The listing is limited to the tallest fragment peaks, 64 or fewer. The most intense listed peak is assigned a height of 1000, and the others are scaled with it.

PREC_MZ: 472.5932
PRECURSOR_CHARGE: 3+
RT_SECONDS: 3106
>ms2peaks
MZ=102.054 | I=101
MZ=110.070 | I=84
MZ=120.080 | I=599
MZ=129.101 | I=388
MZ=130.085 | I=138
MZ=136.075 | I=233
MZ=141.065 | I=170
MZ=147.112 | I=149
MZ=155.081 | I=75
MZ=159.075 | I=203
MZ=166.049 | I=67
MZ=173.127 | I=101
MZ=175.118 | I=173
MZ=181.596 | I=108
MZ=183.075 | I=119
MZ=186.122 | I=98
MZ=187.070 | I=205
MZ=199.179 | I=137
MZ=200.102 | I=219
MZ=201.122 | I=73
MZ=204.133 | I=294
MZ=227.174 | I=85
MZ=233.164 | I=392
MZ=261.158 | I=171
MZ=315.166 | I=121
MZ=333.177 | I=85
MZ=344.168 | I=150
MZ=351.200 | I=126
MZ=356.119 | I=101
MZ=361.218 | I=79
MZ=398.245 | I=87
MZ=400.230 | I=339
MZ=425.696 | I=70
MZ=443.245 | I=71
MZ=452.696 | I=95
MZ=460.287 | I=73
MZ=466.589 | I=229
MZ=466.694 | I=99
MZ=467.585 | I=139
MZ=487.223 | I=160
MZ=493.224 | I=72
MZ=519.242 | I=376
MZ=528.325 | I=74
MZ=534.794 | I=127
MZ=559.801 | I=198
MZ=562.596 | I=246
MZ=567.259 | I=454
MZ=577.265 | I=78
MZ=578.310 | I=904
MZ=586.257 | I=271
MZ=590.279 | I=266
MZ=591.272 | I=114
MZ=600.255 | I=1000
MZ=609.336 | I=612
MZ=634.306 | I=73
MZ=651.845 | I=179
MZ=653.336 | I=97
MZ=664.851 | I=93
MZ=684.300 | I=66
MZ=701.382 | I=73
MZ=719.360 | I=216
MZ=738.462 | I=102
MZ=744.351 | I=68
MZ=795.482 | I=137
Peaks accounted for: {"immonium E": 102.054, "immonium F": 120.080, "y1": 175.118, "a2": 233.164, "b2": 261.158, "y7-NH3 2+": 361.218, "y8 2+": 398.245, "y4": 400.230, "prec-H2O 3+": 466.589, "y5": 528.325, "y11 2+": 534.794, "y12 2+": 578.310, "y13 2+": 651.845, "y7": 738.462, "y8": 795.482}
Leading candidate: LFSGSEGPLKPGAR
Match probability: 99%
Other possibilities: none in contention
Modifications: none
Elemental formula: C63H102N18O19
Monoisotopic mass: 1414.7569 Da
Error: +0.6 ppm
Intensity explained: 30%
Bonds covered: 8 of 13
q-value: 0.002
Organism: Homo sapiens
Specificity: one end was not made by the enzyme
Stretches of unproven order: G4-E6, P8-L9, P11-A13

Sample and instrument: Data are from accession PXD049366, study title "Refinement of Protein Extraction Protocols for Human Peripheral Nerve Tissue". The sample was prepared from Homo sapiens. Experimental condition: material: sural nerve tissue, fresh frozen; extract: RIPA buffer then 8 M urea, Bullet Blender; dose: 4700 µg tissue. Proteins were digested with trypsin. Tandem mass spectra were obtained on Orbitrap Eclipse by means of HCD fragmentation.